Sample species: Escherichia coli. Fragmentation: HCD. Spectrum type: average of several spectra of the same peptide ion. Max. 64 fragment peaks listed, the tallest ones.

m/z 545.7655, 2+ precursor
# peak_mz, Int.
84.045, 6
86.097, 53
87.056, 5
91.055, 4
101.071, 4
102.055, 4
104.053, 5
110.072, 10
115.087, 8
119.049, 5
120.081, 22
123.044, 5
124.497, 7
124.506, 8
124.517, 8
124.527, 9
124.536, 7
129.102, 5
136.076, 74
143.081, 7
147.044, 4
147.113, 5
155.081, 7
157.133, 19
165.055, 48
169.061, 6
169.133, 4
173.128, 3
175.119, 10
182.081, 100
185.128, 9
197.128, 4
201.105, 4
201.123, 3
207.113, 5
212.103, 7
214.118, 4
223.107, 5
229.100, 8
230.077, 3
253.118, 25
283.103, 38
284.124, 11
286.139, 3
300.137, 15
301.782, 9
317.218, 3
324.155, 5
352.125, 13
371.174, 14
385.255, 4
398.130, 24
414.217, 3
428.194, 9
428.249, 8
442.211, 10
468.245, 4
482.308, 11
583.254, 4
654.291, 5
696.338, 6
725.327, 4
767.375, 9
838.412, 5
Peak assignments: {"182.081": "y1 +Y", "253.118": "y2 +A", "324.155": "y3 +A", "185.128": "b2 +AL", "468.245": "b5 +GPE", "696.338": "b7 +PM", "767.375": "b8 +A", "838.412": "b9 +A", "157.133": "a2", "115.087": "int(AA-28)", "143.081": "int(AA)", "155.081": "int(GP)", "201.105": "int(PM-28)", "214.118": "int(AAA)", "229.100": "int(PM)", "284.124": "int(GPE)", "300.137": "int(PMA)", "371.174": "int(PMAA)", "442.211": "int(PMAAA)", "84.045": "imm E-18", "86.097": "imm L/I", "102.055": "imm E", "104.053": "imm M", "136.076": "imm Y"}
Proposed peptides:
* ALGPEPMAAAY (99%)
Mods: none
Molecular formula: C49H75N11O15S
Cleavages seen: 6 of 10